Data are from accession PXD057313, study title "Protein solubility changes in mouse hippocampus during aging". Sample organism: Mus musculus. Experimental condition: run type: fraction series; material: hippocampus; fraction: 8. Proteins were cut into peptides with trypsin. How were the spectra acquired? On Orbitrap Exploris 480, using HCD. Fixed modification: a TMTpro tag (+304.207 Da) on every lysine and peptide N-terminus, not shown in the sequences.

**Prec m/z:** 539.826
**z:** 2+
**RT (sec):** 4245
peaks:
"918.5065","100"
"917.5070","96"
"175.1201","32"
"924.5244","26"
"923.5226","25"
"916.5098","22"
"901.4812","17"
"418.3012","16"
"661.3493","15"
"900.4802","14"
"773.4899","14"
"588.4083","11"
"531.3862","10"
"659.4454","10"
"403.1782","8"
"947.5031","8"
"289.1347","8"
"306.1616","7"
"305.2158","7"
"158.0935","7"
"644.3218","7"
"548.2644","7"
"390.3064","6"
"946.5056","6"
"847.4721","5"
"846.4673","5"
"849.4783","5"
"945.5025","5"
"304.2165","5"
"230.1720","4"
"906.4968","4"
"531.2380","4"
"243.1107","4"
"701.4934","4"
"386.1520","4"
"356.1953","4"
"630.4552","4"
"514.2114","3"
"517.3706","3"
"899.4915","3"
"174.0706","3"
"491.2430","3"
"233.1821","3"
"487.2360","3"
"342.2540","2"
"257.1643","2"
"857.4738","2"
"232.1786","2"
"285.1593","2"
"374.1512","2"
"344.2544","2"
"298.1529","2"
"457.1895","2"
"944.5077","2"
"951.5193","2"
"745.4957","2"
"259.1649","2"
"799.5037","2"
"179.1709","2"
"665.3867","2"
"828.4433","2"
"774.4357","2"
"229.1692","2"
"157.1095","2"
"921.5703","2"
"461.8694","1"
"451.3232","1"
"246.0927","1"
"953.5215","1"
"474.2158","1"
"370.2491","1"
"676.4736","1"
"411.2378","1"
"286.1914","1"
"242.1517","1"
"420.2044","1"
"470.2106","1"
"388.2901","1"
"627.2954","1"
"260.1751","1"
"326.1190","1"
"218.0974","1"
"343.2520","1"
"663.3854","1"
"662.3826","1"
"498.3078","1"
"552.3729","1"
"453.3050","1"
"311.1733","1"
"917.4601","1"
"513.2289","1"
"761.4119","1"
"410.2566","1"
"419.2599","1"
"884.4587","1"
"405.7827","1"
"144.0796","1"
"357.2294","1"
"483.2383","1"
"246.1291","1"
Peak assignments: 175.1201 y1 +R, 306.1616 y2 +M, 420.2044 y3 +N, 491.2430 y4 +A, 548.2644 y5 +G, 661.3493 y6 +I, 418.3012 b1 +I, 531.3862 b2 +I, 588.4083 b3 +G, 659.4454 b4 +A, 773.4899 b5 +N, 157.1095 y1-H2O, 158.0935 y1-NH3, 289.1347 y2-NH3, 403.1782 y3-NH3, 474.2158 y4-NH3, 531.2380 y5-NH3, 644.3218 y6-NH3, 390.3064 a1, 745.4957 a5, 242.1517 int(IGA), 243.1107 int(GAN), 356.1953 int(IGAN), 374.1512 int(GANM), 305.2158 tag ion
Suggested sequence: IIGANMR [high, 99%]
Chemical formula: C40[13C]7H84N12[15N]2O12S; Monoisotopic mass: 1077.6289 Da; Bonds covered: 6 of 6; Measured neutral mass: 1077.637 Da; Order taken from the database: none